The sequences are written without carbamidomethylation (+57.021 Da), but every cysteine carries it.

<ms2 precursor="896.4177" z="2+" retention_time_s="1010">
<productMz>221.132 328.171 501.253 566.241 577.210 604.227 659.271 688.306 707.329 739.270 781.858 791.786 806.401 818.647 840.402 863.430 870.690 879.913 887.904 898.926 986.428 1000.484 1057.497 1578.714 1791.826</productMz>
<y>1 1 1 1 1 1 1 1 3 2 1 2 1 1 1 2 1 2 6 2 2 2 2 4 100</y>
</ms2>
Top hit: NVGTFSEGHGVTTNESR
Chance of being right: 90%
Modifications: none
Formula: C73H114N24O29
Calculated mass: 1790.8184 Da
Intensity explained: 86%
Bond coverage: 6 of 16
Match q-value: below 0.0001
Protein: nitrate reductase (quinone) (narG, Q577B4)
Location: 15-31
Species: Brucella abortus
Matched peaks: y6 = 707.33, y7 = 806.40, y8 = 863.43, y9 = 1000.48, y10 = 1057.50, y15 = 1578.71, b10 = 986.43, b5-H2O = 501.25, precursor-NH3^2 = 887.90, precursor = 1791.83

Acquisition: Sampled organism(s): Brucella abortus. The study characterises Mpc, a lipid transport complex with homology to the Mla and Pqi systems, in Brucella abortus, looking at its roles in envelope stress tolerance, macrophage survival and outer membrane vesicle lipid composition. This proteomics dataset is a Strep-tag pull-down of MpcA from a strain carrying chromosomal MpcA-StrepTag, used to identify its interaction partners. Protease used: trypsin. Spectra from timsTOF Pro.